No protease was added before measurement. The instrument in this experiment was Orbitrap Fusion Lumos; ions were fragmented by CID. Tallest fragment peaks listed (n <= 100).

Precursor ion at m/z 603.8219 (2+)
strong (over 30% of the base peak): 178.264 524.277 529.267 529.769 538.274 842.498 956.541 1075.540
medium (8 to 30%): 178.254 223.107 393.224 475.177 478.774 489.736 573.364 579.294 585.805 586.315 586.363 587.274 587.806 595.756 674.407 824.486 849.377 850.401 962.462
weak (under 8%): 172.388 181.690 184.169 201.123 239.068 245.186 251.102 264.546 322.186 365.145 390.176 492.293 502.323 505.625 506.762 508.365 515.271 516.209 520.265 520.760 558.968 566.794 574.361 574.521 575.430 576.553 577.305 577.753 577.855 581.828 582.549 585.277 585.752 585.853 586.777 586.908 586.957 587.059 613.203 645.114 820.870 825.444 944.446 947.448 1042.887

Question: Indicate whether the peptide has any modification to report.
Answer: Negative.

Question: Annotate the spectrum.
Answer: y2 +II at 245.186; y4 +KE at 502.323; y5 +A at 573.364; y6 +T at 674.407; y8 +PA at 842.498; y9 +N at 956.541; y9²⁺ at 478.774; b2 +SY at 251.102; b3 +N at 365.145; b9 at 962.462; b10 +I at 1075.540; b10²⁺ at 538.274; y8-H2O at 824.486; b5-NH3 at 516.209; b9-H2O at 944.446; b10-H2O²⁺ at 529.267; a2 at 223.107; b10-H2O²⁺ M+1 at 529.769

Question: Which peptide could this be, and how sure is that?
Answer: SYNPATAKEII (confidence 99%)

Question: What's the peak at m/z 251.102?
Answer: m/z 251.102, ion b2, the first 2 residues (SY), charge 1+.

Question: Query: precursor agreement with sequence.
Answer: With a calculated m/z of 603.8219, the error comes to 0.0 ppm.

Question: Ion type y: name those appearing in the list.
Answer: y2, y4, y5, y6, y8 and y9.